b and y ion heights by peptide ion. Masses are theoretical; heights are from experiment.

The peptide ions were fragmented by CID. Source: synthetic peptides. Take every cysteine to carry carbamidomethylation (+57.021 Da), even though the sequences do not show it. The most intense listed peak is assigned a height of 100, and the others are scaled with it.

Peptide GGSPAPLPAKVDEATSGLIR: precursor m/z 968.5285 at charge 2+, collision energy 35
370.172 3 b5
438.751 4 b10(2+)
458.309 2 y4
467.225 2 b6
545.341 10 y5
580.309 8 b7
594.833 4 y11(2+)
630.351 1 y12(2+)
646.388 6 y6
677.362 1 b8
678.878 41 y13(2+)
717.425 18 y7
735.420 3 y14(2+)
748.399 3 b9
768.389 1 b17(2+)
783.946 49 y15(2+)
819.465 9 y16(2+)
824.931 1 b18(2+)
846.468 37 y8
867.991 65 y17(2+)
876.494 4 b10
881.473 1 b19(2+)
911.507 24 y18(2+)
940.018 2 y19(2+)
961.495 19 y9
975.562 1 b11
1060.563 27 y10
1090.589 20 b12
1188.658 15 y11
1219.632 7 b13
1259.695 6 y12
1290.669 2 b14
1356.748 100 y13
1391.717 2 b15
1469.832 4 y14
1478.749 1 b16
1566.885 24 y15
1637.922 3 y16
1761.938 4 b19

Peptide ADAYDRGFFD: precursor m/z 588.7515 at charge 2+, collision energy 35
187.071 1 b2
258.108 3 b3
281.113 17 y2
346.654 1 b6(2+)
375.164 7 b7(2+)
421.172 2 b4
448.698 2 b8(2+)
460.201 2 y7(2+)
485.203 2 y4
495.719 12 y8(2+)
522.233 100 b9(2+)
536.199 2 b5
553.233 3 y9(2+)
641.304 3 y5
692.300 4 b6
749.321 2 b7
756.331 13 y6
896.390 37 b8
919.394 9 y7
990.432 6 y8
1043.458 5 b9

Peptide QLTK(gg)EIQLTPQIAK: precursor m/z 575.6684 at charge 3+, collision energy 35
218.150 3 y2
242.150 10 b2
278.676 6 y5(2+)
329.200 8 y6(2+)
331.234 3 y3
343.198 4 b3
357.693 2 b5(2+)
385.742 4 y7(2+)
414.235 11 b6(2+)
449.771 27 y8(2+)
478.264 11 b7(2+)
506.314 15 y9(2+)
534.806 13 b8(2+)
556.345 100 y5
585.336 2 b4
633.856 1 b10(2+)
657.393 77 y6
691.904 6 y11(2+)
697.886 25 b11(2+)
714.378 4 b5
742.428 37 y12(2+)
754.428 5 b12(2+)
770.477 87 y7
789.946 4 b13(2+)
798.970 3 y13(2+)
827.462 6 b6
898.536 25 y8

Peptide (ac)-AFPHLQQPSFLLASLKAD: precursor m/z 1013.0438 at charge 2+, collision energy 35
333.177 11 y3
358.176 4 b3
446.261 5 y4
489.287 1 y9(2+)
495.235 19 b4
524.764 2 b9(2+)
533.293 28 y5
581.329 5 y11(2+)
598.298 6 b10(2+)
604.330 21 y6
608.319 17 b5
645.359 2 y12(2+)
654.840 15 b11(2+)
709.388 4 y13(2+)
711.382 10 b12(2+)
717.414 12 y7
736.378 29 b6
746.901 3 b13(2+)
790.417 5 b14(2+)
830.498 9 y8
834.459 10 y15(2+)
864.436 76 b7
882.986 100 y16(2+)
911.007 3 b16(2+)
946.525 23 b17(2+)
956.520 39 y17(2+)
961.489 4 b8
977.567 8 y9
1048.521 5 b9
1064.599 3 y10
1161.651 58 y11
1195.589 16 b10
1289.710 5 y12
1308.674 23 b11
1417.769 10 y13
1421.758 16 b12
1492.795 16 b13
1530.853 11 y14
1579.827 7 b14
1667.911 5 y15
1692.911 11 b15
1764.964 2 y16

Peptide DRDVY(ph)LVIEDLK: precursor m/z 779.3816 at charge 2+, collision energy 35
260.197 15 y2
272.135 5 b2
375.224 12 y3
387.162 5 b3
471.210 4 b7(2+)
486.231 12 b4
504.266 20 y4
527.752 4 b8(2+)
536.770 2 y8(2+)
586.304 10 y9(2+)
592.273 5 b9(2+)
617.350 19 y5
643.818 13 y10(2+)
649.787 9 b10(2+)
706.329 5 b11(2+)
716.419 17 y6
721.868 100 y11(2+)
729.260 13 b5
829.503 5 y7
842.344 14 b6
941.413 48 b7
1054.497 34 b8
1072.533 7 y8
1171.601 12 y9
1183.539 28 b9
1286.628 12 y10
1298.566 64 b10
1411.651 21 b11

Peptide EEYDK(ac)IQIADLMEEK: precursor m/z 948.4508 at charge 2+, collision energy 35
276.155 2 y2
405.198 8 y3
422.156 2 b3
536.238 28 y4
537.183 9 b4
595.310 4 y10(2+)
649.323 23 y5
680.363 2 y11(2+)
680.835 2 b11(2+)
707.288 13 b5
737.877 3 y12(2+)
746.355 2 b12(2+)
764.349 42 y6
810.877 3 b13(2+)
819.408 26 y13(2+)
820.372 33 b6
835.387 85 y7
875.398 2 b14(2+)
883.930 2 y14(2+)
1061.515 27 b8
1076.529 100 y9
1132.552 15 b9
1189.613 40 y10
1247.579 6 b10
1359.719 8 y11
1360.663 14 b11
1474.746 9 y12
1491.704 9 b12
1620.746 4 b13
1637.809 2 y13
1749.789 3 b14

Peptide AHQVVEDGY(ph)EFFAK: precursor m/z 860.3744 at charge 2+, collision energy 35
337.162 32 b3
365.218 10 y3
390.188 6 b7(2+)
418.698 5 b8(2+)
436.230 35 b4
471.194 2 y7(2+)
512.287 17 y4
528.707 2 y8(2+)
535.299 38 b5
540.213 3 b9(2+)
593.229 5 y9(2+)
604.735 3 b10(2+)
641.329 11 y5
642.763 7 y10(2+)
664.341 34 b6
678.269 7 b11(2+)
692.297 2 y11(2+)
751.803 20 b12(2+)
756.326 14 y12(2+)
779.368 43 b7
787.322 15 b13(2+)
824.856 44 y13(2+)
836.390 25 b8
884.359 11 y6
941.380 66 y7
1056.407 55 y8
1079.419 9 b9
1185.450 44 y9
1208.462 15 b10
1284.518 100 y10
1355.530 15 b11
1383.587 66 y11
1502.599 18 b12
1511.645 9 y12
1573.636 18 b13

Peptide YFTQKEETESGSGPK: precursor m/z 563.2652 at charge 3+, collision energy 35
311.139 16 b2
381.685 3 y8(2+)
412.187 2 b3
445.241 6 y5
446.206 2 y9(2+)
463.716 4 b7(2+)
514.240 3 b8(2+)
532.273 16 y6
540.245 1 b4
574.775 5 y11(2+)
578.761 2 b9(2+)
622.278 3 b10(2+)
638.804 6 y12(2+)
661.315 8 y7
689.328 100 y13(2+)
694.304 2 b12(2+)
762.363 12 y8
891.405 1 y9
926.425 2 b7

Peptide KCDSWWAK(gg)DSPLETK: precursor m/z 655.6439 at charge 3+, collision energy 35
248.160 25 y2
289.133 2 b2
294.174 1 y5(2+)
377.203 6 y3
395.203 1 y7(2+)
404.160 8 b3
432.179 5 b6(2+)
467.697 2 b7(2+)
490.287 4 y4
491.192 5 b4
516.272 44 y8(2+)
551.791 71 y9(2+)
587.340 40 y5
588.766 43 b8(2+)
644.830 31 y10(2+)
646.280 28 b9(2+)
674.372 56 y6
677.271 35 b5
689.796 14 b10(2+)
737.870 4 y11(2+)
738.322 5 b11(2+)
781.386 16 y12(2+)
789.399 100 y7
794.864 7 b12(2+)
838.899 6 y13(2+)
859.386 35 b13(2+)
863.350 58 b6
909.909 23 b14(2+)
918.915 23 y14(2+)
934.388 49 b7
1031.537 22 y8
1102.574 16 y9
1176.526 1 b8
1288.653 2 y10

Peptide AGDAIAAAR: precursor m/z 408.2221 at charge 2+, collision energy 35
129.066 3 b2
175.119 4 y1
244.093 10 b3
246.156 11 y2
315.130 31 b4
317.193 28 y3
344.193 5 y7(2+)
388.230 100 y4
428.214 53 b5
499.251 18 b6
501.314 44 y5
570.288 9 b7
572.352 11 y6
641.325 4 b8
687.378 7 y7
744.400 2 y8

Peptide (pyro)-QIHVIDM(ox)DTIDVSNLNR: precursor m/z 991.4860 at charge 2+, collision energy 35
289.162 4 y2
362.182 66 b3
402.246 7 y3
461.251 92 b4
465.754 3 y8(2+)
516.289 15 y4
574.335 44 b5
603.321 100 y5
647.309 1 y11(2+)
689.362 58 b6
690.329 22 b12(2+)
702.389 99 y6
704.822 9 y12(2+)
733.845 1 b13(2+)
761.364 2 y13(2+)
790.867 1 b14(2+)
810.898 2 y14(2+)
817.416 98 y7
836.397 16 b7
847.409 9 b15(2+)
879.428 64 y15(2+)
930.500 24 y8
935.970 2 y16(2+)
951.424 62 b8
1031.548 52 y9
1052.472 12 b9
1146.575 29 y10
1165.556 22 b10
1280.583 57 b11
1293.610 40 y11
1379.651 46 b12
1408.637 76 y12
1466.683 5 b13
1521.721 67 y13
1580.726 4 b14
1620.790 12 y14
1693.810 7 b15
1807.853 4 b16

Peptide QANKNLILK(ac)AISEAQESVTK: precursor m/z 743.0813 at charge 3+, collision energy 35
248.160 11 y2
314.146 1 b3
347.229 17 y3
434.261 34 y4
442.241 3 b4
446.225 1 y8(2+)
489.741 2 y9(2+)
533.324 25 b9(2+)
546.283 7 y10(2+)
556.284 4 b5
563.304 19 y5
568.843 100 b10(2+)
581.801 4 y11(2+)
625.385 51 b11(2+)
666.854 6 y12(2+)
668.901 28 b12(2+)
669.368 38 b6
691.362 30 y6
723.396 10 y13(2+)
733.422 20 b13(2+)
762.399 40 y7
768.941 39 b14(2+)
782.452 8 b7
832.970 34 b15(2+)
891.442 37 y8
893.501 3 y16(2+)
895.536 7 b8
897.491 78 b16(2+)
941.007 64 b17(2+)
957.549 1 y17(2+)
978.474 78 y9
990.542 50 b18(2+)
1041.066 61 b19(2+)
1050.089 3 y19(2+)
1065.641 7 b9
1091.558 21 y10
1136.679 4 b10
1162.595 12 y11
1249.763 2 b11